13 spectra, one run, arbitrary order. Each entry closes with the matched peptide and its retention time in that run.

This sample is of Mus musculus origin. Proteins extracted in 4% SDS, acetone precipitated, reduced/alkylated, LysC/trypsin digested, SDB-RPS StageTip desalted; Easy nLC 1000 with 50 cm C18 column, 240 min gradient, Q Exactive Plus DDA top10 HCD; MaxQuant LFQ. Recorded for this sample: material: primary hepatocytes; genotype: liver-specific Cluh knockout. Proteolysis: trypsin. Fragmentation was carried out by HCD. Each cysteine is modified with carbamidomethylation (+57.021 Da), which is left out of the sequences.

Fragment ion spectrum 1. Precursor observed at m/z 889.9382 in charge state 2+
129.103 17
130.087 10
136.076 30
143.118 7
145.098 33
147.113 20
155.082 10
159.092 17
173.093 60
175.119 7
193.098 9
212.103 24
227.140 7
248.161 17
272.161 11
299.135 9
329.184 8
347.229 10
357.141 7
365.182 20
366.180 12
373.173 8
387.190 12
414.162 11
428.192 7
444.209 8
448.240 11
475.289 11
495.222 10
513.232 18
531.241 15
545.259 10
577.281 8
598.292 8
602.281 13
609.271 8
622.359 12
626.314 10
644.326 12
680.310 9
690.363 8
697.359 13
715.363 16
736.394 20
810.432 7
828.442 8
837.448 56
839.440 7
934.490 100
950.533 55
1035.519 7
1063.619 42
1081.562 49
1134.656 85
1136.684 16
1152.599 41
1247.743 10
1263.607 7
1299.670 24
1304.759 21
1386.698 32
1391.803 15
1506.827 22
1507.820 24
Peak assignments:
y8: 934.490
b2: 173.093
y9: 1081.562
y10: 1152.599
a2: 145.098
y12: 1386.698
imm. Y: 136.076
y11: 1299.670
b3-H2O: 212.103
y1: 147.113
y1-H2O: 129.103
int PFLED: 602.281
int FAF: 366.180
y4: 448.240
y1-NH3: 130.087
b2-H2O: 155.082
b7-H2O: 680.310
y6: 690.363
b6-H2O: 609.271
y5: 577.281
Hits:
1. ATGYSFAFPFLEDSVK 99%
Recorded at 206.0 min

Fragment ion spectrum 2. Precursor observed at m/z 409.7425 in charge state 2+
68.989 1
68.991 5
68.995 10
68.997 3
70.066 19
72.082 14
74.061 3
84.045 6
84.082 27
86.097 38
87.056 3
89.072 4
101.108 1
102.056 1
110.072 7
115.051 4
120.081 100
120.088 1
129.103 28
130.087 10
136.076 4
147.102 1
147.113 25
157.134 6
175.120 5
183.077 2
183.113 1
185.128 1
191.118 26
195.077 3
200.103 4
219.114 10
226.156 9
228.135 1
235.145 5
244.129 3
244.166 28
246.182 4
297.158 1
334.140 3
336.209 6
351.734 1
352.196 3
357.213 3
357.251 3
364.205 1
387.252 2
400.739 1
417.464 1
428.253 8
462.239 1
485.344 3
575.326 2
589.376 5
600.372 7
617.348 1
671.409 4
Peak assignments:
imm. F: 120.081
imm. L/I: 86.097
y2: 244.166
y1-H2O: 129.103
imm. K-NH3: 84.082
a2: 191.118
y1: 147.113
imm. P: 70.066
y1-NH3: 130.087
b2: 219.114
y2-H2O: 226.156
int ADKL: 428.253
y5: 600.372
y6++: 336.209
y6: 671.409
y4: 485.344
int DKL: 357.213
y3: 357.251
int DK: 244.129
b3: 334.140
b5: 575.326
precursor-H2O++: 400.739
b4: 462.239
imm. K: 101.108
Hits:
1. FADKLPK 99%
Recorded at 57.4 min

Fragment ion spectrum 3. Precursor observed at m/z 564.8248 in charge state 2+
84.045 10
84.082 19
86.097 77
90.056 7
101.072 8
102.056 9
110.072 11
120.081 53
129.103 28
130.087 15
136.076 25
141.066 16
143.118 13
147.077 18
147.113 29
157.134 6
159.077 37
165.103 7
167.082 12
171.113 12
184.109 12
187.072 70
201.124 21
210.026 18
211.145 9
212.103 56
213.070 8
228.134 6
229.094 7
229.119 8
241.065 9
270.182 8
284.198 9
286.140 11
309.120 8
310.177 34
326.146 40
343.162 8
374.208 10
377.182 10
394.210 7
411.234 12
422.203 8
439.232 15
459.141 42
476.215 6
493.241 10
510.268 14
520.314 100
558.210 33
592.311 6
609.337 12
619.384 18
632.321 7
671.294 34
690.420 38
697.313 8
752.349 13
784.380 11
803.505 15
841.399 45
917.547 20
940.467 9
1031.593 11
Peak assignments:
y4: 520.314
imm. L/I: 86.097
b2: 212.103
b3: 326.146
y6: 690.420
y2: 310.177
y1: 147.113
y1-H2O: 129.103
imm. Y: 136.076
y8: 917.547
imm. K-NH3: 84.082
y5: 619.384
y1-NH3: 130.087
b4: 439.232
y7: 803.505
b5: 510.268
int AV-CO: 143.118
a2: 184.109
a4: 411.234
int AV: 171.113
b6: 609.337
y9: 1031.593
b5-NH3: 493.241
int PLY: 374.208
int LAV: 284.198
int PL: 211.145
b4-NH3: 422.203
b3-NH3: 309.120
int NN: 229.094
b6-NH3: 592.311
int NL: 228.134
Hits:
1. PNNLAVPLYK 99%
Recorded at 103.2 min

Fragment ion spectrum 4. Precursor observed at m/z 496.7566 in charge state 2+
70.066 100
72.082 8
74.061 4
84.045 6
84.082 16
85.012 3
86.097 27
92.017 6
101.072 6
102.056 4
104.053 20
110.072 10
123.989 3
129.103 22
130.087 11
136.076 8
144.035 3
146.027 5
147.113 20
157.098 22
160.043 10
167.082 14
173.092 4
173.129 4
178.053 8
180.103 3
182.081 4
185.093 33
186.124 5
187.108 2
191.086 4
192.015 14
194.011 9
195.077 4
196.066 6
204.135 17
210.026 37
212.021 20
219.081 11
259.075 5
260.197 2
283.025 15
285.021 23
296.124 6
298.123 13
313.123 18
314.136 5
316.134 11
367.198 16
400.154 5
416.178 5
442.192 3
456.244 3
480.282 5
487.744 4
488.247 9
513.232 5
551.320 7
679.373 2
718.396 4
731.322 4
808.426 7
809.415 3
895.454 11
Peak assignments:
imm. P: 70.066
b2: 185.093
imm. L/I: 86.097
a2: 157.098
y1-H2O: 129.103
y1: 147.113
y2: 204.135
imm. K-NH3: 84.082
y3: 367.198
b2-H2O: 167.082
y1-NH3: 130.087
y8: 895.454
precursor-NH3++: 488.247
imm. Y: 136.076
y5: 551.320
y7: 808.426
imm. Q: 101.072
b3-H2O: 296.124
imm. E-H2O: 84.045
b5: 513.232
y4: 480.282
int SEQA: 416.178
y2-H2O: 186.124
b3: 314.136
imm. E: 102.056
b4: 442.192
y6: 679.373
y2-NH3: 187.108
Hits:
1. PSEQALYGK 99%
Recorded at 36.4 min

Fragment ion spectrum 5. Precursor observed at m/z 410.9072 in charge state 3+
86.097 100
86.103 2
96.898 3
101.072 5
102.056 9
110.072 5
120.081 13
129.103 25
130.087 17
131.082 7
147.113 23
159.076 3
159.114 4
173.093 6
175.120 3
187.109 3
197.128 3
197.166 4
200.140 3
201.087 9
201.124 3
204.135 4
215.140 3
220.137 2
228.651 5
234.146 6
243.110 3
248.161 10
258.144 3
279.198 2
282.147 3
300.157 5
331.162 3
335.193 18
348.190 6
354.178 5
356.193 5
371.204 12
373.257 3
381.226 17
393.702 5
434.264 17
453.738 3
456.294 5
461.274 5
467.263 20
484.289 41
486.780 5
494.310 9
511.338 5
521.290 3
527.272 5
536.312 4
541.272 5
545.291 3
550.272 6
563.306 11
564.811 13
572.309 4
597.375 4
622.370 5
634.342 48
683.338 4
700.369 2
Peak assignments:
imm. L/I: 86.097
y6: 634.342
b4: 484.289
y1-H2O: 129.103
y1: 147.113
b4-NH3: 467.263
y3: 335.193
y4: 434.264
y1-NH3: 130.087
b3: 371.204
y5: 563.306
y2: 248.161
int AE: 201.087
imm. E: 102.056
int AE-CO: 173.093
imm. Q: 101.072
b3-NH3: 354.178
a4: 456.294
int QNL: 356.193
int AEV: 300.157
int VS-CO: 159.114
b5: 597.375
y5-H2O: 545.291
int AEV-H2O: 282.147
int VS: 187.109
int QN: 243.110
Hits:
1. KQNLIAEVSTK 99%
Recorded at 60.1 min

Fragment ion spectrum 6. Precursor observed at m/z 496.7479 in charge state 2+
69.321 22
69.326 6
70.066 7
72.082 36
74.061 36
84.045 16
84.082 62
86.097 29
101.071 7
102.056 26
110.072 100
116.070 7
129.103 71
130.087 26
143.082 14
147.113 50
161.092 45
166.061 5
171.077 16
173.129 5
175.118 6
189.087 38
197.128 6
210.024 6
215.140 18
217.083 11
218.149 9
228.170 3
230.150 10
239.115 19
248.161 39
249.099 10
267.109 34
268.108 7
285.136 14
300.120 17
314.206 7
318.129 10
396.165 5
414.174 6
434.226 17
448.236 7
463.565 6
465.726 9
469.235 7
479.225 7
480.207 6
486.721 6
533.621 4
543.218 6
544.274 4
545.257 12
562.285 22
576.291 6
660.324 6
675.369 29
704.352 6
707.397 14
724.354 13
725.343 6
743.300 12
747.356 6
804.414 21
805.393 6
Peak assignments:
y1-H2O: 129.103
imm. K-NH3: 84.082
y1: 147.113
a2: 161.092
b2: 189.087
a1: 74.061
y6: 675.369
imm. L/I: 86.097
y1-NH3: 130.087
imm. E: 102.056
y5: 562.285
y7: 804.414
b3-H2O: 300.120
y4: 434.226
b2-H2O: 171.077
imm. E-H2O: 84.045
y5-NH3: 545.257
b3: 318.129
y2: 218.149
imm. Q: 101.071
y5-H2O: 544.274
Hits:
1. TSEIQSQ(deam)AK 95%
Recorded at 17.4 min

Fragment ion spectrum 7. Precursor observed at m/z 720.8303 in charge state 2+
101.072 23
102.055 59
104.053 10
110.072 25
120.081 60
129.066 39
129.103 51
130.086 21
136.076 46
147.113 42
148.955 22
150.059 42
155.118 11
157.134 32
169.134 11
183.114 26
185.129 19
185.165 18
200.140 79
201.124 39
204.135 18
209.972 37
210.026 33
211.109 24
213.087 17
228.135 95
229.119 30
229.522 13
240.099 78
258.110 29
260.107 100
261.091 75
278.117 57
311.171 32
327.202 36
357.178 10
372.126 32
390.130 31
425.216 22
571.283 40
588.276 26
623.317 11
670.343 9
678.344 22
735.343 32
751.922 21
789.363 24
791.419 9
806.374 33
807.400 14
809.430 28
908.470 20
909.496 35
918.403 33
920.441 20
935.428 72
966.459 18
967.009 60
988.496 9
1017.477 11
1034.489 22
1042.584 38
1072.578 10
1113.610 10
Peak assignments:
y2-H2O: 260.107
y2-NH3: 261.091
b8: 935.428
imm. F: 120.081
imm. E: 102.055
y2: 278.117
imm. Y: 136.076
y1: 150.059
b8-NH3: 918.403
b7: 806.374
b3: 311.171
b6: 735.343
y3-NH3: 390.130
b5: 588.276
b7-NH3: 789.363
imm. Q: 101.072
b4: 425.216
b9: 1034.489
b9-NH3: 1017.477
imm. M: 104.053
int VEQ: 357.178
Hits:
1. NPVNYFAEVEQM 99%
Recorded at 171.4 min

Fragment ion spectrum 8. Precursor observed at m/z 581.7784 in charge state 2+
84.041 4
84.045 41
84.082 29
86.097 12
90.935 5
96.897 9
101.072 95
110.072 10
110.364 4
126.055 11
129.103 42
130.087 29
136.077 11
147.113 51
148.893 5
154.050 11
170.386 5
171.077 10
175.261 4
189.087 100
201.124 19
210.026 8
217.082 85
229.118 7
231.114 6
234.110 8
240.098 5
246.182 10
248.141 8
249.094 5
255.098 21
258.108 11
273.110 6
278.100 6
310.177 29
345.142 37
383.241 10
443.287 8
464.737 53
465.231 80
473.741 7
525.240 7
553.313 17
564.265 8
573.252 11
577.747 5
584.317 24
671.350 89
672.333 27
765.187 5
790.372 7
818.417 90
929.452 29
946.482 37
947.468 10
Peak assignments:
a2: 189.087
imm. Q: 101.072
y7: 818.417
y6: 671.350
b2: 217.082
y8-NH3++: 465.231
y8-H2O++: 464.737
y1: 147.113
y1-H2O: 129.103
imm. E-H2O: 84.045
b3: 345.142
y8: 946.482
y1-NH3: 130.087
imm. K-NH3: 84.082
y8-NH3: 929.452
y5: 584.317
int EQ: 258.108
y3: 383.241
y2: 246.182
imm. H: 110.072
y8++: 473.741
int EQ-H2O: 240.098
Hits:
1. SEQFSSNHVK 99%
Recorded at 18.5 min

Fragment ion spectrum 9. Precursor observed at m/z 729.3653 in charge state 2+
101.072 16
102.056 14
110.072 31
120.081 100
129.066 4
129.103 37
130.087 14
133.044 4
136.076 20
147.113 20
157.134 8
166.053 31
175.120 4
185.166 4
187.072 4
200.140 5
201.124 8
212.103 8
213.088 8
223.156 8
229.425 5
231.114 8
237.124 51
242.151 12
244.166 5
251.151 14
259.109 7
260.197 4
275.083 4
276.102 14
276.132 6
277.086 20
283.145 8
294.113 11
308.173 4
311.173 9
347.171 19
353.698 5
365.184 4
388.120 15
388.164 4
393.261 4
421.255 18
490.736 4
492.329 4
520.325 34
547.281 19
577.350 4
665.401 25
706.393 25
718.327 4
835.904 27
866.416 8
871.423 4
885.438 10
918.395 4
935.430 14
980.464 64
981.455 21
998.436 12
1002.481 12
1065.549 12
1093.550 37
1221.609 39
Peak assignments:
imm. F: 120.081
b9: 980.464
y2: 237.124
b11: 1221.609
b10: 1093.550
b5: 520.325
imm. H: 110.072
b7: 706.393
y3-H2O: 347.171
b10++: 547.281
b4: 421.255
imm. Q: 101.072
imm. E: 102.056
b2: 251.151
int IQ: 242.151
a10: 1065.549
a2: 223.156
b8: 866.416
b7++: 353.698
b6: 577.350
y3: 365.184
int CNI: 388.164
a4: 393.261
int CN: 275.083
int GE: 187.072
b9++: 490.736
b3: 308.173
imm. C(cam): 133.044
a5: 492.329
Hits:
1. HLGIVGECNIQFA 99%
Recorded at 136.7 min

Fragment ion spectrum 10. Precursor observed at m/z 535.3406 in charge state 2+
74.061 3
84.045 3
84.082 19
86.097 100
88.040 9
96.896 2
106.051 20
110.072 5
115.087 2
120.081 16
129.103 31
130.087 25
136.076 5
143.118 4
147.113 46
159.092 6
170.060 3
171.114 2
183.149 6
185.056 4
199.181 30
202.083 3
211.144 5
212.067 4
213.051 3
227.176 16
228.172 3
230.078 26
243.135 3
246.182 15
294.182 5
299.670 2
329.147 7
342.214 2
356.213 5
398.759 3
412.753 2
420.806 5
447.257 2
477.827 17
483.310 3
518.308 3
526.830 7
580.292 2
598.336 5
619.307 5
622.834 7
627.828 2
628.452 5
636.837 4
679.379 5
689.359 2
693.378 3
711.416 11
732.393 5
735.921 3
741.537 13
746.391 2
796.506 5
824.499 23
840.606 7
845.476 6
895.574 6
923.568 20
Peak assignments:
imm. L/I: 86.097
y1: 147.113
y1-H2O: 129.103
int LL-CO: 199.181
b2: 230.078
y1-NH3: 130.087
b7: 824.499
b8: 923.568
imm. K-NH3: 84.082
y8++: 477.827
int LL: 227.176
y2: 246.182
y6: 741.537
b6: 711.416
a1: 88.040
b3: 329.147
precursor-NH3++: 526.830
y7: 840.606
a8: 895.574
y5: 628.452
b5: 598.336
y7++: 420.806
b6++: 356.213
a7: 796.506
b2-H2O: 212.067
y2-H2O: 228.172
b2-NH3: 213.051
a2: 202.083
b7++: 412.753
b5++: 299.670
Hits:
1. N(deam)NVIRLLVK 95%
Recorded at 120.2 min

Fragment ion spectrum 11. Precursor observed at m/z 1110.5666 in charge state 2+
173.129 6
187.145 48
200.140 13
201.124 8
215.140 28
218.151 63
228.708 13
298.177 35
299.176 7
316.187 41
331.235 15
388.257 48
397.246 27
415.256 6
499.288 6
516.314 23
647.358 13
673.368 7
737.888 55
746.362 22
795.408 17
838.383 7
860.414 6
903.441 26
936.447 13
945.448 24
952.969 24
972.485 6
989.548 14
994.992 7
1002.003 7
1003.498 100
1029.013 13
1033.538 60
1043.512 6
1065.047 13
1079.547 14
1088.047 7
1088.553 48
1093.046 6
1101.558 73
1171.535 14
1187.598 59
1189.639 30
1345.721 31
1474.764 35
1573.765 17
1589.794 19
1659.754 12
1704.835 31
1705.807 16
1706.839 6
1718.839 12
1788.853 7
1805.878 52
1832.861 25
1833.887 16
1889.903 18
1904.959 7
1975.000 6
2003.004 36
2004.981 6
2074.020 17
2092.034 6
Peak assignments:
y19++: 1003.498
precursor-H2O++: 1101.558
y2: 218.151
y10: 1033.538
b11: 1187.598
y14++: 737.888
y17: 1805.878
a2: 187.145
y4: 388.257
b3: 316.187
b19: 2003.004
b3-H2O: 298.177
y14: 1474.764
y13: 1345.721
b16: 1704.835
y11: 1189.639
b2: 215.140
b4-H2O: 397.246
y17++: 903.441
b17: 1832.861
y18++: 952.969
b18++: 945.448
y5: 516.314
b7: 746.362
y15: 1589.794
b18: 1889.903
y15++: 795.408
b20: 2074.020
b15: 1573.765
y3: 331.235
y2-H2O: 200.140
b18-H2O++: 936.447
y6: 647.358
b20-NH3++: 1029.013
y16: 1718.839
y2-NH3: 201.124
y18: 1904.959
y17-NH3: 1788.853
b19++: 1002.003
y13++: 673.368
y19-NH3++: 994.992
b4: 415.256
y5-NH3: 499.288
Hits:
1. TITVSQ(deam)DEGVRPSTTMQGLAK 99%
Recorded at 100.5 min

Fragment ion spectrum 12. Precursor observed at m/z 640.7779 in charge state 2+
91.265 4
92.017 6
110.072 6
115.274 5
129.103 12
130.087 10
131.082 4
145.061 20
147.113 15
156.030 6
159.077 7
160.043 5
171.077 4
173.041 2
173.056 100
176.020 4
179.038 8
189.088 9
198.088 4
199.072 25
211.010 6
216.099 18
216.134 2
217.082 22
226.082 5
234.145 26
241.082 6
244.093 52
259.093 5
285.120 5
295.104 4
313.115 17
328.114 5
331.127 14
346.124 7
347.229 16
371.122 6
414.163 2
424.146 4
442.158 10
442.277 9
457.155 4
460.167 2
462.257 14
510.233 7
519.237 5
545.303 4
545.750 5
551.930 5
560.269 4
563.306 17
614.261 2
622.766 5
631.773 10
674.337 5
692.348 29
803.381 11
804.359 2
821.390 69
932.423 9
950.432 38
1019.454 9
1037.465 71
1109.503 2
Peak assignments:
b2: 173.056
y9: 1037.465
y7: 821.390
b3: 244.093
y8: 950.432
y6: 692.348
y2: 234.145
int SE-H2O: 199.072
int SE: 217.082
a2: 145.061
a3: 216.099
y5: 563.306
b4-H2O: 313.115
y3: 347.229
y1: 147.113
y4: 462.257
b4: 331.127
y1-H2O: 129.103
y7-H2O: 803.381
precursor-H2O++: 631.773
b5-H2O: 442.158
y1-NH3: 130.087
y9-H2O: 1019.454
int SE-CO: 189.088
y8-H2O: 932.423
int SEE: 346.124
y9-H2O++: 510.233
int AS: 159.077
int EE-H2O: 241.082
y9++: 519.237
y6-H2O: 674.337
int SEE-H2O: 328.114
int EE: 259.093
b3-H2O: 226.082
y10-H2O++: 545.750
int AS-CO: 131.082
y7-NH3: 804.359
y2-H2O: 216.134
b5: 460.167
Hits:
1. DGASEEETN(deam)LSK 99%
Recorded at 34.0 min

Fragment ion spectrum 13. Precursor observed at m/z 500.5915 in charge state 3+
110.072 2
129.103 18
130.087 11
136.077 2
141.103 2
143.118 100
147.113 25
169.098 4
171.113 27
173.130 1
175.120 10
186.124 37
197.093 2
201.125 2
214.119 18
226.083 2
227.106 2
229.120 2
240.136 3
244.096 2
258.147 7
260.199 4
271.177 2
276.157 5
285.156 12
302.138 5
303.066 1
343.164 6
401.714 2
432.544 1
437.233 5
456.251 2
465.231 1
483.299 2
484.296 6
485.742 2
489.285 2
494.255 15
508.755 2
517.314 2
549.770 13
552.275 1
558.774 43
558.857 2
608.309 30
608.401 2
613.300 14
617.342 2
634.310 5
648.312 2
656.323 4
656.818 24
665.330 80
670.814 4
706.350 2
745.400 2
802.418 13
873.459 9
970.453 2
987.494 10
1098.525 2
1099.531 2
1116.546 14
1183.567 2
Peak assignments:
a2: 143.118
y12++: 665.330
y10++: 558.774
int VN-CO: 186.124
y11++: 608.309
b2: 171.113
y1: 147.113
y12-NH3++: 656.818
int VN: 214.119
y1-H2O: 129.103
y9++: 494.255
y10: 1116.546
y10-H2O++: 549.770
y7: 802.418
b3: 285.156
y1-NH3: 130.087
y9: 987.494
y8: 873.459
y2-H2O: 258.147
int NVE: 343.164
y2: 276.157
y8++: 437.233
y12-H2O++: 656.323
int EN-H2O: 226.083
y4: 489.285
int VE: 229.120
y13-NH3++: 706.350
int EN: 244.096
y5: 617.342
y10-H2O iso1: 1099.531
y7++: 401.714
int VE-CO: 201.125
y6: 745.400
y10-H2O: 1098.525
y9-NH3++: 485.742
Hits:
1. AVNVENAGQQRGEK 99%
Recorded at 21.7 min